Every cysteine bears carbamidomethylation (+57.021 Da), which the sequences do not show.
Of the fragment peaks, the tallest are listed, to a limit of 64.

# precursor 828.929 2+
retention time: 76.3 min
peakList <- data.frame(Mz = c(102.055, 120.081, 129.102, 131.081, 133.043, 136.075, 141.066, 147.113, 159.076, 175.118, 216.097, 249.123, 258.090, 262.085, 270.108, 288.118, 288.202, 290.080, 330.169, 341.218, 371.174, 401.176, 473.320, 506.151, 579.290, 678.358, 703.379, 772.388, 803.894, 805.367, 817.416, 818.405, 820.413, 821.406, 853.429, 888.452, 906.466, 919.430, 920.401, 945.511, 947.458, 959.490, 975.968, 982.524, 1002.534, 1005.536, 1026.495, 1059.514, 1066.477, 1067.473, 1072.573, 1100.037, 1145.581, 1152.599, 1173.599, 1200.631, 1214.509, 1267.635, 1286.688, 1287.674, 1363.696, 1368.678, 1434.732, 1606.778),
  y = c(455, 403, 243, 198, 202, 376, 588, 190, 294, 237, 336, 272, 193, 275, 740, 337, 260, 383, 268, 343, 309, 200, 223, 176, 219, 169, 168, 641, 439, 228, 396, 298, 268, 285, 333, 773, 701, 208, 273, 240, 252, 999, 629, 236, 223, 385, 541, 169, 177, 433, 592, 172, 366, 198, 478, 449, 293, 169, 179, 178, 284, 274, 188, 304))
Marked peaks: {"y15²⁺": 772.39, "y12": 1173.60, "immonium Y": 136.08, "b3": 371.17, "prec-NH3²⁺": 820.41, "y9": 945.51, "y1": 175.12, "y10": 1002.53, "y5": 579.29, "immonium C(cam)": 133.04, "y13": 1286.69, "y6": 678.36}
Top candidate: IPCIGNGPGIVGYSPR
How sure: almost certain
Alternative assignments: none
Modified residues: only the fixed ones | Chemical formula: C73H117N21O21S | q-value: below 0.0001 | Observed mass: 1655.843 Da | Residues the ladder does not order: P2-C3, G5-N6, P8-I10, G12-P15
Looks chimeric with: GTEFTGGMVGDAYQLAANDDVKAR, charge 3, m/z 829.38; its peaks: b2 159.08, b3 288.12, y4 473.32, y7 817.42, y8 888.45, y9 959.49, y10 1072.57, y11 1200.63, y12 1363.70, y13 1434.73, y15 1606.78

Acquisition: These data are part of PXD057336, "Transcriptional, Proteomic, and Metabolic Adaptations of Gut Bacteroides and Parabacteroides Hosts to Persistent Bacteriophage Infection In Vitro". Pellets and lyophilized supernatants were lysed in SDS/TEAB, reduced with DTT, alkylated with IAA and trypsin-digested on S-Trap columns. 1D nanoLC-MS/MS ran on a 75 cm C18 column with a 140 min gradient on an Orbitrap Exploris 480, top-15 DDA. Protease: trypsin. Spectra were acquired by HCD fragmentation; the instrument was Orbitrap Exploris 480.